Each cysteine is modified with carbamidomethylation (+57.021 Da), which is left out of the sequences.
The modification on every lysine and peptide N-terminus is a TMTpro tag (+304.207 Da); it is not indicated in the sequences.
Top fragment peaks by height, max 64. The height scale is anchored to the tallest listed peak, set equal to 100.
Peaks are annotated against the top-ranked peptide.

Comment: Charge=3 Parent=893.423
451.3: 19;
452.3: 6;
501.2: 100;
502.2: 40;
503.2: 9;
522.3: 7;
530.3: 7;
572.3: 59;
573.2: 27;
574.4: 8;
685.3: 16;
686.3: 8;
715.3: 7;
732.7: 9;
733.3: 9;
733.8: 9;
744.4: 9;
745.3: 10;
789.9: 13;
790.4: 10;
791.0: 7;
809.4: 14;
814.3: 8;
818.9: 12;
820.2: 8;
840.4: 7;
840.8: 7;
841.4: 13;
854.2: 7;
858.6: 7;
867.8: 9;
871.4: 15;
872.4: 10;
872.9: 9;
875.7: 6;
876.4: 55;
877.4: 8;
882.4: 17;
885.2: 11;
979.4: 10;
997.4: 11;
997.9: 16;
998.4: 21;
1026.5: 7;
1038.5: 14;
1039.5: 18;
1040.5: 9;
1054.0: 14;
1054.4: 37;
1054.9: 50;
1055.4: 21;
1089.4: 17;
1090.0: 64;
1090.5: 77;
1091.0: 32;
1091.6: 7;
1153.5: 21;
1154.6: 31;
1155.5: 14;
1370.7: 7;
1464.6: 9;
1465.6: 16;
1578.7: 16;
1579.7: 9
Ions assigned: y4 = 501.2, y5 +A = 572.3, y6 +L = 685.3, y7 +E = 814.3, y8 +G = 871.4, y13 2+ = 715.3, b1 +M[Oxidation] = 452.3, b3 +EY = 744.4, b5 +FF = 1038.5, b6 +D = 1153.5, b9 +PDV = 1464.6, b10 2+ +L = 789.9, b11 2+ +T = 840.4, b14 2+ +EGE = 997.9, b15 2+ +L = 1054.4, b16 2+ +A = 1090.0, y4 M+1 = 502.2, y5 M+1 = 573.2, y6 M+1 = 686.3, y8 M+1 = 872.4
Best hit: M[Oxidation]EYFFDPDVLTEGELAPNDR
Certainty: 99%
Modifications: oxidation on M1
Molecular formula: C113[13C]7H177N25[15N]2O40S
Explained intensity: 42%
Source protein: Terminal uridylyltransferase 7 (TUT7, Q5VYS8)
Position in protein: 1326-1345
Protein's organism: Homo sapiens
Measured neutral mass: 2677.247 Da
Residues the ladder does not order: E2-Y3, D8-V9, P17-R20

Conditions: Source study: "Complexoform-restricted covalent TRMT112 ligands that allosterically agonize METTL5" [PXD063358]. organism=Homo sapiens. Conditions of this sample: strain: Ramos; material: cells; extract: streptavidin enrichment of probe-labelled proteins (protein-directed ABPP); method: TMT multiplex, MS3, Orbitrap; multiplexed conditions: DMSO or competitors FWG-1A, FWG-1B, FWG-2A, FWG-2B (50 µM, 3 h) followed by alkyne probes FWG-3A, FWG-3B, FWG-4A, FWG-4B (10 µM, 1 h); fraction: 05. Digestion enzyme: trypsin. Fragmentation was done with CID. Low-resolution MS/MS; allow 0.5 m/z on fragment masses.